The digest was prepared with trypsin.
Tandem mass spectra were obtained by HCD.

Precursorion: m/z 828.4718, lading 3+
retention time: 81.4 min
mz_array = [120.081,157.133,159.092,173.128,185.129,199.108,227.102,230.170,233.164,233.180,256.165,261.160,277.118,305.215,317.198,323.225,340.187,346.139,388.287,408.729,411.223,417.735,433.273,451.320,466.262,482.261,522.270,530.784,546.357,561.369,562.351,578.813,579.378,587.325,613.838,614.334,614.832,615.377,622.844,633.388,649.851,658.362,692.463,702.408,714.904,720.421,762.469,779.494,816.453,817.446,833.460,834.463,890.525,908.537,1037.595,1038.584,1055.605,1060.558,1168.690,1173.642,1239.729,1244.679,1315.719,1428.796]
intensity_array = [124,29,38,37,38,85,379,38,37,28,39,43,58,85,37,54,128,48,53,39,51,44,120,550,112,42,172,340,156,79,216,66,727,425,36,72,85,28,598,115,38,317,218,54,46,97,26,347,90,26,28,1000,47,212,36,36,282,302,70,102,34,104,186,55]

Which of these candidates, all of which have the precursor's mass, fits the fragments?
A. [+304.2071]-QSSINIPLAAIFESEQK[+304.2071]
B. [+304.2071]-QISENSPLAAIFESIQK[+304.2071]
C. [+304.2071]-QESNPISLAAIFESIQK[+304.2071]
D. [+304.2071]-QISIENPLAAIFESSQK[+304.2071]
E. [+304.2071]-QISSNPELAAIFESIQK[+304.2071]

Option: E; peptide: [+304.2071]-QISSNPELAAIFESIQK[+304.2071]. Count the b and y ions that match: 5 for A, 16 for B, 14 for C, 5 for D and 18 for E.

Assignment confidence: very high
Peak annotations: 834.463 b5, 579.378 y2, 451.320 y1, 227.102 int(PE), 779.494 y4, 1060.558 b7, 1055.605 y6, 692.463 y3, 562.351 y2-NH3, 908.537 y5, 1315.719 b10, 546.357 b2, 340.187 int(PEL), 120.081 imm F, 433.273 b1, 633.388 b3, 1244.679 b9, 1173.642 b8, 720.421 b4, 816.453 b5-H2O, 305.215 intact tag, 199.108 int(PE-CO), 561.369 y2-H2O, 1168.690 y7, 277.118 int(FE), 1428.796 b11, 702.408 b4-H2O, 411.223 int(PELA), 890.525 y5-H2O, 261.160 int(IF), 482.261 int(PELAA), 256.165 int(LAA), 185.129 int(LA), 233.164 int(IF-CO), 1038.584 y6-NH3, 1037.595 y6-H2O, 1239.729 y8, 157.133 int(LA-CO), 615.377 b3-H2O, 762.469 y4-NH3